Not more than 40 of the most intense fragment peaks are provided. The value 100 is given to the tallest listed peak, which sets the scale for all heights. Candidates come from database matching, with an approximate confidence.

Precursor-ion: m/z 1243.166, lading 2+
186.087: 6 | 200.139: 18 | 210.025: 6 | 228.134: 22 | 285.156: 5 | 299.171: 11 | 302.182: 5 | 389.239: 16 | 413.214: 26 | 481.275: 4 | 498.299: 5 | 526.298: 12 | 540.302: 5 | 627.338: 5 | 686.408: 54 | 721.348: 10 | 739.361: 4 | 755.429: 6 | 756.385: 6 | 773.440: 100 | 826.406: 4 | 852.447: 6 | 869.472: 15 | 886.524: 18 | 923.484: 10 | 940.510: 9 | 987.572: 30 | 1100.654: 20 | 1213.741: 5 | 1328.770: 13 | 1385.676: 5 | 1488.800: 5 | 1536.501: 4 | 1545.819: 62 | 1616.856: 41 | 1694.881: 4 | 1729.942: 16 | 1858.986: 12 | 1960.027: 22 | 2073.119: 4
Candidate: NLGQITELAGC(+57.02)DLLTISPSLLEK
Probability correct: 0.99
Molecular formula: C108H185N27O37S | Monoisotopic mass: 2484.3145 Da | Cleavages seen: 17 of 22 | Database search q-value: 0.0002 | Source protein: Transaldolase (PLOB_00024972, A0ABN8MVQ3) | Position in protein: 230-252 | Organism: Porites lobata
Explained peaks: int(GQ) at 186.087, a2 at 200.139, b2 at 228.134, b3 at 285.156, int(LGQ) at 299.171, y3 at 389.239, b4 at 413.214, b5 at 526.298, int(PSLLE) at 540.302, y6 at 686.408, b7-17 at 739.361, y7-18 at 755.429, b7 at 756.385, y7 at 773.440, b8-17 at 852.447, b8 at 869.472, y8 at 886.524, b9-17 at 923.484, b9 at 940.510, y9 at 987.572, y10 at 1100.654, y11 at 1213.741, y12 at 1328.770, b13 at 1385.676, y13 at 1488.800, y14 at 1545.819, y15 at 1616.856, b16-18 at 1694.881, y16 at 1729.942, y17 at 1858.986, y18 at 1960.027, y19 at 2073.119

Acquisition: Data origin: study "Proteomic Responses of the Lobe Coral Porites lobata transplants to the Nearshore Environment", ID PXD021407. Source organism: Porites lobata. Experimental condition: material: coral fragment; extract: host S9 post-mitochondrial protein fraction, tryptic digest. Digestion: trypsin. These are HCD spectra acquired on Q Exactive.